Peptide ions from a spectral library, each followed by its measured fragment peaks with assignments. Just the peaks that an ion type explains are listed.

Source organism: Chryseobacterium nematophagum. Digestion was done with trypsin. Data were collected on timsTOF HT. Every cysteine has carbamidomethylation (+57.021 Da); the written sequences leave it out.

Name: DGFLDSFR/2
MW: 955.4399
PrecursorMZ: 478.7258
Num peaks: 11
316.15 2 internal-LDS
320.13 3 b3
322.19 3 y2
391.21 2 y3-H2O
392.19 1 y3-NH3
409.22 25 y3
507.22 2 y4-NH3
524.25 72 y4
620.31 2 y5-NH3
637.33 100 y5
784.40 12 y6
Assignment confidence: confident

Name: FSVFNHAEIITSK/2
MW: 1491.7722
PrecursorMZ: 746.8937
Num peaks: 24
316.16 3 b3-H2O
334.18 2 b3
335.19 2 y3
338.14 2 internal-HAE
448.28 3 y4
506.77 1 y9++
561.36 2 y5
580.31 6 y10++
595.28 1 b5
629.84 3 y11++
672.39 1 y6-H2O
673.36 3 y12++
690.40 3 y6
732.35 2 b6
737.89 4 p-H2O++
761.44 2 y7
898.50 4 y8
932.43 5 b8
1012.54 7 y9
1045.51 7 b9
1158.60 11 b10
1241.63 2 b11-H2O
1259.65 3 b11
1492.78 100 p
Assignment confidence: confident

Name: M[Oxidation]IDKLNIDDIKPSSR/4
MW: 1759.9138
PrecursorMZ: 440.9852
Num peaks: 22
262.15 1 y2
331.18 2 y3-H2O
332.16 4 y3-NH3
341.22 2 internal-LNI
344.22 2 y6++
349.18 7 y3
357.68 2 b6-NH3++
428.23 7 y4-H2O
429.21 16 y4-NH3
446.24 100 y4
450.73 2 y8-NH3++
557.30 3 y5-NH3
574.33 18 y5
687.42 7 y6
731.37 4 b6
785.41 2 y7-NH3
802.44 5 y7
844.47 1 b7
917.48 15 y8
1010.52 9 b9-CH4SO
1030.57 2 y9
1257.67 5 y11
Assignment confidence: confident